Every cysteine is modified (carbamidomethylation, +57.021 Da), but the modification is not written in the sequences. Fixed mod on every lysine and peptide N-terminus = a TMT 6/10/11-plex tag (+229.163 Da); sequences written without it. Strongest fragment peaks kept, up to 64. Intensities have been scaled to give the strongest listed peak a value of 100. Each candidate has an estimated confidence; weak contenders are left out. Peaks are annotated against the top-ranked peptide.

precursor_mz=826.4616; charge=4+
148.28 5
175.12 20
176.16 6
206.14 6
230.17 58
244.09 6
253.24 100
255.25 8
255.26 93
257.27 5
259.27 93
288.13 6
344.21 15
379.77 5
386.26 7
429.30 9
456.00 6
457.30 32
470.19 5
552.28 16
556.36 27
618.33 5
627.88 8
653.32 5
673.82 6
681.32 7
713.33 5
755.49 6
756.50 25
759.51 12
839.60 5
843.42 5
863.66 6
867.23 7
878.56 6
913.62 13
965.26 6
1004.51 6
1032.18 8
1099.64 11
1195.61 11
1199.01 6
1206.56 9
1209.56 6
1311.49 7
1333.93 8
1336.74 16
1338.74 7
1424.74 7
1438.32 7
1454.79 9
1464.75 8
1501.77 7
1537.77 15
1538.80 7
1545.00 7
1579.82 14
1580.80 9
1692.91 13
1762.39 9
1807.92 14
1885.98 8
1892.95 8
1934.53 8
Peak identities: 175.12: y1 +R | 552.28: y4 +EFT | 681.32: y5 +E | 1336.74: y9 | 1579.82: y11 +NE | 1692.91: y12 +L | 1807.92: y13 +D | 1195.61: y18^2 | 344.21: b1 +N | 457.30: b2 +L | 556.36: b3 +V | 913.62: b4 +K | 627.88: b7^2 +PED | 429.30: a2 | 470.19: int. PEDQ | 230.17: whole tag
Leading candidate: NLVKPEDQLDLNEGQLKEEFTR (0.99)
Modifications: only the fixed ones
Formula: C137[13C]12H243N34[15N]3O46
Calculated monoisotopic mass: 3301.8127 Da
Matched intensity: 31%
Bonds covered: 12 of 21
Source protein: Dynein intermediate chain 1, axonemal (MGAL_10B006669, A0A8B6GJK9)
Residues: 50-71

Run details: The sample comes from Mytilus galloprovincialis. Sample details: run type: fraction series; material: gills; mixed conditions: control, solvent control (acetone) and TDCPP 10 µg/L at 7 and 28 days; extract: high pH reversed-phase peptide fraction; fraction: fraction 4. The proteins had been digested by trypsin. Note that the instrument was LTQ Orbitrap Elite.